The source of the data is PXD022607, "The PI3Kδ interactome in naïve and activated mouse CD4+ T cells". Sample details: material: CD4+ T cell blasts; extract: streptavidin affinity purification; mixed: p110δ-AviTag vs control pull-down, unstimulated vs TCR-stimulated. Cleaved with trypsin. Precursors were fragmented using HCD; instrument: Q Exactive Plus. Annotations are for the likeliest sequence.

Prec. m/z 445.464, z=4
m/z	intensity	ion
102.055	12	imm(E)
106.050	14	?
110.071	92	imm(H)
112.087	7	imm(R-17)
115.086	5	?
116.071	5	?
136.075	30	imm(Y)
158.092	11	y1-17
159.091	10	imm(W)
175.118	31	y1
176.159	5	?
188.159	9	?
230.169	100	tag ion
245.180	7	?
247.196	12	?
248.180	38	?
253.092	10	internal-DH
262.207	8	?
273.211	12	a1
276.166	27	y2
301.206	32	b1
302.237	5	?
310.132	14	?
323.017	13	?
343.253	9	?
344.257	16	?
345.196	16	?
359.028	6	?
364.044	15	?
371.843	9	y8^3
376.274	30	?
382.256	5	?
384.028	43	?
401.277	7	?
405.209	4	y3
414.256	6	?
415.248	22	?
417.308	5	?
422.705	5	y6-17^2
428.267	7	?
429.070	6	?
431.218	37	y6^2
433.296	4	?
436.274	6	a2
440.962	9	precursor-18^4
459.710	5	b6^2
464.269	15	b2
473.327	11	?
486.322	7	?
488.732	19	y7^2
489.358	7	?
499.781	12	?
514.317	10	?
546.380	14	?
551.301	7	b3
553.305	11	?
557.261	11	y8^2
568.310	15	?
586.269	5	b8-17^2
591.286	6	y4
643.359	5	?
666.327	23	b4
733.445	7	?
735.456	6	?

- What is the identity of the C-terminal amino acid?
  Arginine (R).

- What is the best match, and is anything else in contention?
  1) (tmt)-AYSDHDNRWETR (confidence 99%)